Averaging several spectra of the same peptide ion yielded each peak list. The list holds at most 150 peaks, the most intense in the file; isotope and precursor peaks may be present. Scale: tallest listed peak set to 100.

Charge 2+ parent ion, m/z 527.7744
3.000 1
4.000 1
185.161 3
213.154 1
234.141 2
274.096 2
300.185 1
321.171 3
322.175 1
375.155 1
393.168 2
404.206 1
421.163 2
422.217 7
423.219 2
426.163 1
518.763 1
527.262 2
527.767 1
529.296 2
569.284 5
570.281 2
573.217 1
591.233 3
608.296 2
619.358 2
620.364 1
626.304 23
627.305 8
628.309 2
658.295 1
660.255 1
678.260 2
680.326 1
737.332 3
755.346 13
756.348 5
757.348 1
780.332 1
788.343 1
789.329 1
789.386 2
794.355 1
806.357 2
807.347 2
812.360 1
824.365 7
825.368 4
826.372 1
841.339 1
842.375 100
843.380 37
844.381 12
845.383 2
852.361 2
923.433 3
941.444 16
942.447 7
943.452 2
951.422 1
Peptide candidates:
#1 LVSEGFTSSK (confidence 0.99)
Formula: C46H75N11O17 | Backbone bonds with an ion: 8 of 9 | Residues the ladder does not order: S9-K10
Matched peaks: 185.161 a2 | 213.154 b2 | 234.141 y2 | 274.096 int SEG | 300.185 b3 | 321.171 y3 | 322.175 y3 isotope | 393.168 int GFTS | 404.206 y4-H2O | 421.163 int SEGF | 422.217 y4 | 423.219 y4 isotope | 518.763 prec-H2O^2+ | 527.767 prec^2+ | 569.284 y5 | 570.281 y5 isotope | 608.296 y6-H2O | 626.304 y6 | 627.305 y6 isotope | 628.309 y6 2nd isotope | 737.332 y7-H2O | 755.346 y7 | 756.348 y7 isotope | 757.348 y7 2nd isotope | 824.365 y8-H2O | 825.368 y8-H2O isotope | 826.372 y8-H2O 2nd isotope | 842.375 y8 | 843.380 y8 isotope | 844.381 y8 2nd isotope | 845.383 y8 3rd isotope | 923.433 y9-H2O | 941.444 y9 | 942.447 y9 isotope | 943.452 y9 2nd isotope

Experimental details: The sample was taken from Zea mays. Fragmentation mode: CID.